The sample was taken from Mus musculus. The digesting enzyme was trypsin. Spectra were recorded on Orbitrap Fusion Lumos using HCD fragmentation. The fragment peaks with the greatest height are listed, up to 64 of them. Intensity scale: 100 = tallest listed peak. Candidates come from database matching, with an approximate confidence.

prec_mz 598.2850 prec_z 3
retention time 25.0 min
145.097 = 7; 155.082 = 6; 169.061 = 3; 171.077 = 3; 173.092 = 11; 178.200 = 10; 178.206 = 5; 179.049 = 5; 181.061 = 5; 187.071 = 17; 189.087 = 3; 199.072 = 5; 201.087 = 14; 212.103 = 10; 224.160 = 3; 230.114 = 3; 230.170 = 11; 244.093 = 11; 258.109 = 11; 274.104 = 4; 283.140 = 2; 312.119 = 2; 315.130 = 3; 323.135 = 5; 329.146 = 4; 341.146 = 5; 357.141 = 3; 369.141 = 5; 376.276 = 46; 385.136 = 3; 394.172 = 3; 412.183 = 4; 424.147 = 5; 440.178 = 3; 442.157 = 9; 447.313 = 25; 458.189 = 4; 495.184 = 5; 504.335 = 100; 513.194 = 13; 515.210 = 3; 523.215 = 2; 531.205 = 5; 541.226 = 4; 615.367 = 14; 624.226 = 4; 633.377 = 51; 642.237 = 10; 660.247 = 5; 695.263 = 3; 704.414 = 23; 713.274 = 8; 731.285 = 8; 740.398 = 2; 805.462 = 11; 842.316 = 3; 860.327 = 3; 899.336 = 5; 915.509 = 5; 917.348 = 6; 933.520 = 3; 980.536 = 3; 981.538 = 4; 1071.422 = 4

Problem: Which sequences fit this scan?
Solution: ESGEGAEAEGATAEGAK(tmt)
P(correct): 99%

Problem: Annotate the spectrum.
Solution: 145.10 -> int. AT-CO; 155.08 -> int. AT-H2O; 169.06 -> int. GE-H2O; 173.09 -> int. AT; 187.07 -> int. GE; 189.09 -> a2; 199.07 -> b2-H2O; 201.09 -> int. AE; 212.10 -> int. GAT-H2O; 224.16 -> y2²⁺; 230.11 -> int. GAT; 230.17 -> cleaved tag; 244.09 -> int. GEG; 258.11 -> int. EGA; 274.10 -> b3; 315.13 -> int. GEGA; 329.15 -> int. GAEA; 376.28 -> y1; 385.14 -> b4-H2O; 442.16 -> b5-H2O; 447.31 -> y2; 504.34 -> y3; 513.19 -> b6-H2O; 531.21 -> b6; 615.37 -> y4-H2O; 633.38 -> y4; 642.24 -> b7-H2O; 660.25 -> b7; 704.41 -> y5; 713.27 -> b8-H2O; 731.29 -> b8; 805.46 -> y6; 842.32 -> b9-H2O; 860.33 -> b9; 899.34 -> b10-H2O; 915.51 -> y8-H2O; 917.35 -> b10; 933.52 -> y8; 1071.42 -> b12-H2O

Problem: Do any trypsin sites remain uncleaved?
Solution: The peptide contains none.